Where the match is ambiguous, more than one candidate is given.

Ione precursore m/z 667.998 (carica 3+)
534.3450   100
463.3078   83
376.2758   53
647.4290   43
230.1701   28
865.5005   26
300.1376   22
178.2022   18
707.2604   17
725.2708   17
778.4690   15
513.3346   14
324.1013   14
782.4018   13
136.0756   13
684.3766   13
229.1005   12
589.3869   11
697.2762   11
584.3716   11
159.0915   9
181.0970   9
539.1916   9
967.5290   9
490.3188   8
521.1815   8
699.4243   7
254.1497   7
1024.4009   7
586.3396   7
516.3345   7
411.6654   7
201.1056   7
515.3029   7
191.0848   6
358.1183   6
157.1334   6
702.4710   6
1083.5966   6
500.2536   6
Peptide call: YC(cam)NTWPMAISMLASK(tmt)
Posterior probability: 99%
Also possible: none
Mods: carbamidomethylation on C2 and a TMT 6/10/11-plex tag on K15
Molecular formula: C86[13C]4H141N20[15N]O24S3
Intensity explained: 75%
Organism: Mus musculus
Residues whose order the peaks leave open: Y1-C2, N3-T4, P6-A8
Marked peaks: Imm-Y at 136.0756 | Imm-W at 159.0915 | PM-CO internal at 201.1056 | PM internal at 229.1005 | tag ion at 230.1701 | PMA internal at 300.1376 | b2 at 324.1013 | y1 at 376.2758 | y2 at 463.3078 | PMAIS internal at 500.2536 | y3-H2O at 516.3345 | b4-H2O at 521.1815 | y3 at 534.3450 | b4 at 539.1916 | y4 at 647.4290 | a5 at 697.2762 | b5-H2O at 707.2604 | b5 at 725.2708 | y5 at 778.4690 | y6 at 865.5005 | b8 at 1024.4009

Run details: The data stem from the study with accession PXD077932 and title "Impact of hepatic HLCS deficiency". Sample origin: Mus musculus. Recorded for this sample: run type: fraction series; material: liver; genotype: Hlcs floxed; time: 24 h fasted; tmt mix: eGFP-injected control and iCre-injected Hlcs liver knockout; fraction: 11. Proteolysis was carried out with trypsin. Instrument used: Orbitrap Fusion Lumos. Fragmentation used: HCD.